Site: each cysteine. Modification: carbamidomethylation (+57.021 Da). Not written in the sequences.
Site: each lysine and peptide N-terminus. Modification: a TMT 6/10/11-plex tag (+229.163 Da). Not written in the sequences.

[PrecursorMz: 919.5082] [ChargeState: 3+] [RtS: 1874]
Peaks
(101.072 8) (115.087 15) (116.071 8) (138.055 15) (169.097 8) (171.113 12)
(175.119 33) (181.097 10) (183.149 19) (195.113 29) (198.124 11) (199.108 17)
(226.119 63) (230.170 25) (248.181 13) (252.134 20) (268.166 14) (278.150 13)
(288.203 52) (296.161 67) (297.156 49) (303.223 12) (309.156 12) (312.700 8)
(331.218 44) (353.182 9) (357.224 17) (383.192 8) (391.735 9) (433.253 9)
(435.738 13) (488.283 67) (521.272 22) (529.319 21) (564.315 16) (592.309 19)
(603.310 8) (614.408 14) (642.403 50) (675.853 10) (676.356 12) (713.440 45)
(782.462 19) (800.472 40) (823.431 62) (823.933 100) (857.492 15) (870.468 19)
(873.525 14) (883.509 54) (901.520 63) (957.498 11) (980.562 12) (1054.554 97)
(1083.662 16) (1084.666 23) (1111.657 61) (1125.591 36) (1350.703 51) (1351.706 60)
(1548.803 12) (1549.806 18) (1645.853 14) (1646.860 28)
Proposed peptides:
1) TPTLASTPIPPTPQAPSPAVDAEIR - 99%
PTMs: only the fixed ones; Monoisotopic mass: 2755.4959 Da; Error: +2.5 ppm; Backbone bonds with an ion: 17 of 24; From protein: Nestin (NES, P48681); Residues: 382-406; Measured neutral mass: 2755.503 Da; Order not fixed by the main ion series: P2-T3, P8-I9, P11-T12, P13-Q14, P18-V20, A22-E23
Ion assignments: Q immonium at 101.072; internal AP at 169.097; internal AV at 171.113; y1+ at 175.119; internal PT-H2O at 181.097; internal PP at 195.113; internal PQ-CO at 198.124; internal PT at 199.108; internal PQ at 226.119; whole tag at 230.170; internal PAV at 268.166; internal PPT-H2O at 278.150; y2+ at 288.203; internal PPT at 296.161; internal PQA at 297.156; a1+ at 303.223; b1+ at 331.218; internal APSP at 353.182; internal PAVD at 383.192; y8++ at 435.738; y4+ at 488.283; internal PPTPQ at 521.272; b3+ at 529.319; internal PPTPQA at 592.309; y5+ at 603.310; a4+ at 614.408; b4+ at 642.403; y13++ at 675.853; y13++ iso1 at 676.356; b5+ at 713.440; b6-H2O+ at 782.462; b6+ at 800.472; y16++ at 823.431; y16++ iso1 at 823.933; y8+ at 870.468; a7+ at 873.525; b7-H2O+ at 883.509; b7+ at 901.520; y9+ at 957.498; b8-H2O+ at 980.562; y10+ at 1054.554; a9+ at 1083.662; b9+ at 1111.657; y11+ at 1125.591; y13+ at 1350.703; y13+ iso1 at 1351.706; y15+ at 1548.803; y15+ iso1 at 1549.806; y16+ at 1645.853

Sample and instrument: Organism: Homo sapiens. Peptides were generated by digestion with trypsin. Ions fragmented via HCD.